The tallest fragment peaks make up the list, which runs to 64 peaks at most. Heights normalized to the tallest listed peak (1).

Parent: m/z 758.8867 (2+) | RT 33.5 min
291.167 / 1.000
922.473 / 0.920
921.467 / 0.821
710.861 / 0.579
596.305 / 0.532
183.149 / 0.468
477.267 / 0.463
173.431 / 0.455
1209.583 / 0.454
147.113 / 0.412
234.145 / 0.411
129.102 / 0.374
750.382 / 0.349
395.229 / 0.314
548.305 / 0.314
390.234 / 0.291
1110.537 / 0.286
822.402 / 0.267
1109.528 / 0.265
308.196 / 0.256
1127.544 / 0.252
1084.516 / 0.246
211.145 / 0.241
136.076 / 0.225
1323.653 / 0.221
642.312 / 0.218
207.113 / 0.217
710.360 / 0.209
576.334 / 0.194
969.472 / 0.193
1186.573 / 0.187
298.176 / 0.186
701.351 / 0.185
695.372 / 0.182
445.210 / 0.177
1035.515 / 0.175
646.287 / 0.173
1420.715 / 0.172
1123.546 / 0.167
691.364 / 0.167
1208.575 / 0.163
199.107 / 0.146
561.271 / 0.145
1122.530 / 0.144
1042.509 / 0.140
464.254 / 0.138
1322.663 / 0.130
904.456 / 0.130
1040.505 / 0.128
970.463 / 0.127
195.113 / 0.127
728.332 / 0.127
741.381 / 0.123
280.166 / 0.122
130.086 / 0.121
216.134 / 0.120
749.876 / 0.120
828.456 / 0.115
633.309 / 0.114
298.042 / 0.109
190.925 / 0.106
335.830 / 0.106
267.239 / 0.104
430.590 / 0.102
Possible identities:
1. PPLSSNPEFASVGSK - confident
PTMs: none; Molecular formula: C67H105N17O23; Theoretical neutral mass: 1515.7569 Da; Precursor error: +1.3 ppm; Backbone bonds with an ion: 13 of 14; Source protein: Dehydroascorbate reductase (BVRB_2g046040, A0A0J8E851); Organism: Beta vulgaris; Precursor neutral mass: 1515.759 Da; Order not fixed by the main ion series: P7-E8
Fragment annotation:
| m/z | ion |
|---|---|
| 291.17 | y3 |
| 922.47 | y9 M+1 |
| 921.47 | y9 |
| 596.31 | b6 |
| 183.15 | internal-PL-CO |
| 477.27 | y5 |
| 1209.58 | y12 |
| 147.11 | y1 |
| 234.15 | y2 |
| 129.10 | y1-H2O |
| 750.38 | precursor-NH3++ |
| 395.23 | b4 |
| 548.31 | y6 |
| 390.23 | y4 |
| 1110.54 | b11-H2O M+1 |
| 822.40 | b8 |
| 1109.53 | b11-H2O |
| 308.20 | b3 |
| 1127.54 | b11 |
| 211.15 | internal-PL |
| 710.36 | y14++ |
| 969.47 | b9 |
| 298.18 | internal-PLS |
| 701.35 | y14-H2O++ |
| 695.37 | y7 |
| 445.21 | internal-PEFA |
| 1035.52 | y10 |
| 464.25 | b5-H2O |
| 1322.66 | y13 |
| 1040.51 | b10 |
| 195.11 | b2 |
| 280.17 | internal-PLS-H2O |
| 130.09 | y1-NH3 |
| 216.13 | y2-H2O |
| 749.88 | precursor-H2O++ |

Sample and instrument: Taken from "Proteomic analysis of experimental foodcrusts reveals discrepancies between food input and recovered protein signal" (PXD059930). Digestion protease: trypsin. The instrument was Orbitrap Fusion, and the fragmentation method was HCD.